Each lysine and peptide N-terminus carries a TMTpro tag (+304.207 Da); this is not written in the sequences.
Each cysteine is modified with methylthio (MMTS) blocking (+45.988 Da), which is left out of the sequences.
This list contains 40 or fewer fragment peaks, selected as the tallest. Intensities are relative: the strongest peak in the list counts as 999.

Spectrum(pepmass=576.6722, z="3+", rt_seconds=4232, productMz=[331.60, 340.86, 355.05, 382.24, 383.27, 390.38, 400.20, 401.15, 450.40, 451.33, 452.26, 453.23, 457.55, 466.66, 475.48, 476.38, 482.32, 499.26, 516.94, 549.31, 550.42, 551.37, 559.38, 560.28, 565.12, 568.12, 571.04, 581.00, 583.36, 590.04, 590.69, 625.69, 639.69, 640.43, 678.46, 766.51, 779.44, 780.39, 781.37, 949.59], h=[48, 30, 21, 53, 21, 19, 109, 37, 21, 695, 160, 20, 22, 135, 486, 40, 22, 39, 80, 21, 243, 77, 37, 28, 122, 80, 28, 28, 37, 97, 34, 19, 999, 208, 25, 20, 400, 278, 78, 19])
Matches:
#1 MFPVPSSQVK (0.99)
Modifications: only the fixed ones
Elemental formula: C67[13C]14H132N14[15N]4O20S
Calculated mass: 1726.9937 Da
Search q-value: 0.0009
Protein: A-kinase anchor protein 11 (AKAP11, Q9UKA4)
Position in protein: 1395-1404
Observed mass: 1726.995 Da
Explained peaks: y1+ 451.33, y1+ isotope 452.26, y6-H2O++ or y6-NH3++ 466.66, y6++ 475.48, b6++ 482.32, y2+ 550.42, y2+ isotope 551.37, b2+ 583.36, b8++ 590.04, b9++ 639.69, y3+ 678.46, b4+ 779.44, y6+ 949.59

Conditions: Sample species: Homo sapiens. The digesting enzyme was trypsin. Instrument: Orbitrap Fusion Lumos (fragmentation by CID). Fragment masses are of low resolution, good to about 0.5 m/z.